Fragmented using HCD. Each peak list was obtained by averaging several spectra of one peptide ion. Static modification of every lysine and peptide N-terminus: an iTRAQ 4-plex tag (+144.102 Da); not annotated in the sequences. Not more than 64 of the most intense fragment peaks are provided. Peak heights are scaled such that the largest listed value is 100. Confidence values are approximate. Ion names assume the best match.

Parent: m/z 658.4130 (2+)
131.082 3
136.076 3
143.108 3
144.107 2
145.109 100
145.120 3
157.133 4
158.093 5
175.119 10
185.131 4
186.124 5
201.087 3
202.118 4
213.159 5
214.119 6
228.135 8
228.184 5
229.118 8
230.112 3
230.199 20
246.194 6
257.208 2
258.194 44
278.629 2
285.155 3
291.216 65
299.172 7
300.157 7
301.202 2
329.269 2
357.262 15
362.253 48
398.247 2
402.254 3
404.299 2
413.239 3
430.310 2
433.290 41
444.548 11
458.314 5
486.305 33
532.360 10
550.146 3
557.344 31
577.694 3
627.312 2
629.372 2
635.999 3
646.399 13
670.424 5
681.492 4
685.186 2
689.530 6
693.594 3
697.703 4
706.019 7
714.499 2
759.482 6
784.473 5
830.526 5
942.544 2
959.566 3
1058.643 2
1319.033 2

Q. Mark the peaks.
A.
m/z 145.109: cleaved tag
m/z 157.133: internal-AI-CO
m/z 185.131: internal-AI
m/z 186.124: internal-NV-CO
m/z 201.087: internal-EA
m/z 214.119: internal-NV
m/z 228.135: internal-IN
m/z 229.118: internal-VE
m/z 230.199: a1
m/z 258.194: b1
m/z 285.155: internal-NVA
m/z 291.216: y1
m/z 299.172: internal-AIN
m/z 300.157: internal-VEA
m/z 329.269: a2
m/z 357.262: b2
m/z 362.253: y2
m/z 398.247: internal-AINV
m/z 413.239: internal-VEAI
m/z 433.290: y3
m/z 458.314: a3
m/z 486.305: b3
m/z 532.360: y4
m/z 557.344: b4
m/z 629.372: y5-NH3
m/z 646.399: y5
m/z 670.424: b5
m/z 759.482: y6
m/z 784.473: b6
m/z 830.526: y7
m/z 942.544: y8-NH3
m/z 959.566: y8
m/z 1058.643: y9

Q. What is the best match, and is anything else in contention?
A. IVEAINVAAK - 99%

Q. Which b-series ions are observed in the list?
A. b1, b2, b3, b4, b5 and b6.

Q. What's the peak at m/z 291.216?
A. The ion observed at m/z 291.216 is y1. It represents the last residue (K), charge 1+.

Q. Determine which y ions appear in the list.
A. y1, y2, y3, y4, y5, y6, y7, y8 and y9.